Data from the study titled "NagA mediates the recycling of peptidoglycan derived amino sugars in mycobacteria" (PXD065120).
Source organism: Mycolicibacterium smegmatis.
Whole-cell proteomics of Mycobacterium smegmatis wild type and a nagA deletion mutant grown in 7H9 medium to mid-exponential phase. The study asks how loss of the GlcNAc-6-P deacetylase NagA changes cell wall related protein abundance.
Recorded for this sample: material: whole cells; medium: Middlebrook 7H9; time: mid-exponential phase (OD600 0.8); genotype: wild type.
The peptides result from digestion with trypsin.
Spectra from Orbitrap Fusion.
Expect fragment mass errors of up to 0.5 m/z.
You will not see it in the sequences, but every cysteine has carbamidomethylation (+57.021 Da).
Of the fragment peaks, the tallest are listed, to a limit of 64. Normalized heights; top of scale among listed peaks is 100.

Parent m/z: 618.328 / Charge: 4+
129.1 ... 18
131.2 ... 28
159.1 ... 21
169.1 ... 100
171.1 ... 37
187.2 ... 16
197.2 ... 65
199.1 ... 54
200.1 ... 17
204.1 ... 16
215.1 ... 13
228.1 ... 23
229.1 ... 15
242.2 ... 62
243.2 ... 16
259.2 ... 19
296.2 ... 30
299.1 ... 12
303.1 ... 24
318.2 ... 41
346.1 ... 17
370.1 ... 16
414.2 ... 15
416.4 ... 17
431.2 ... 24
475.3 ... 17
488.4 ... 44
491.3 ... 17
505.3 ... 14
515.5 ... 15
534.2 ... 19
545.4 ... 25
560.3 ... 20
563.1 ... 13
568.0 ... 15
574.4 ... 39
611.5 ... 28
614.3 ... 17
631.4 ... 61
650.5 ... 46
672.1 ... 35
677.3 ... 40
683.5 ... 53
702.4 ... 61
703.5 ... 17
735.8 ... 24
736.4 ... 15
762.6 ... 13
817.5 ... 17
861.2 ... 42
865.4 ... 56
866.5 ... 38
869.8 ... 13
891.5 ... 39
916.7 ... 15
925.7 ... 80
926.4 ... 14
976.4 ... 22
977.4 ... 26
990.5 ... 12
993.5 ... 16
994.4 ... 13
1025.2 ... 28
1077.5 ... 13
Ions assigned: 199.1 is a2, 215.1 is y2-NH3, 296.2 is a3, 303.1 is y3, 416.4 is y4, 475.3 is y9++, 545.4 is y16+++, 568.0 is y11++, 574.4 is y17+++, 650.5 is y19+++, 672.1 is y13++, 683.5 is y20+++, 735.8 is y15++, 817.5 is y16++, 861.2 is y17++, 925.7 is y18++
Top candidate: ILPVVVESYGAHANAASTHHIAGR, 99%
Mods: none
Chemical formula: C109H172N34O32
Protein: NifS-like class-V aminotransferase, probable cysteine desulfurase (MSMEI_1207, I7FFP2)
Precursor neutral mass: 2469.283 Da